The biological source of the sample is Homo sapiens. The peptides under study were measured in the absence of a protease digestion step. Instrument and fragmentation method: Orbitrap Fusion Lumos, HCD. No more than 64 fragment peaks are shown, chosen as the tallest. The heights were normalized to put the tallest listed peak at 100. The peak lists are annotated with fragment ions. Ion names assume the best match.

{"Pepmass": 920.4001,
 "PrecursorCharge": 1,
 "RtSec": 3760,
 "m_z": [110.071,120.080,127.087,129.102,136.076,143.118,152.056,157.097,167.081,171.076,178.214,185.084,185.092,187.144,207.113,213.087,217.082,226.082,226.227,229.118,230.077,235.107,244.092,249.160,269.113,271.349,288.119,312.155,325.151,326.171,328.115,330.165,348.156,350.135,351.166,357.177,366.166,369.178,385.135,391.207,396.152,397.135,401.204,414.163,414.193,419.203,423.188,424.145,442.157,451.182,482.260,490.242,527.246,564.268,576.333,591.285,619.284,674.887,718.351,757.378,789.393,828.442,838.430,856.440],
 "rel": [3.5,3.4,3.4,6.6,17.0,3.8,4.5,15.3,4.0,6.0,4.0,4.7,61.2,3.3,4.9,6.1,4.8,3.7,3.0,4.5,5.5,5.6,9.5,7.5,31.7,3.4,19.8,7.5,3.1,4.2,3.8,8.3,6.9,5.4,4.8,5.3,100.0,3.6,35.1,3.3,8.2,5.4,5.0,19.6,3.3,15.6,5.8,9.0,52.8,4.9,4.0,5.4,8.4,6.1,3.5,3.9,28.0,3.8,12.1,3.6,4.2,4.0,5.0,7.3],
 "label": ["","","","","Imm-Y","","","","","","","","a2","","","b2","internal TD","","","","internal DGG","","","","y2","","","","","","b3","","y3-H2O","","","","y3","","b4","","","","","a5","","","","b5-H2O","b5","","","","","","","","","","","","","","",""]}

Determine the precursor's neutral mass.
Result 919.393 Da; calc: (m/z − 1.00728) × 1.

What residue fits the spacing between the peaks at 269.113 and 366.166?
The observed gap, 97.053, agrees with the residue mass of proline (P), 97.053.

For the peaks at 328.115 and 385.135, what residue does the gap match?
The spacing comes out at 57.020. That corresponds to glycine (G), residue mass 57.021.

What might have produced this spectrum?
[Gln->pyro-Glu]-QTDGGIPSY, confident

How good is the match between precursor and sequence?
The error is +0.5 ppm relative to the theoretical m/z of 920.3996.

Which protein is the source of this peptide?
Terminal uridylyltransferase 4 (TUT4, Q5TAX3), residues 512 to 520.

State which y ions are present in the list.
y2 and y3.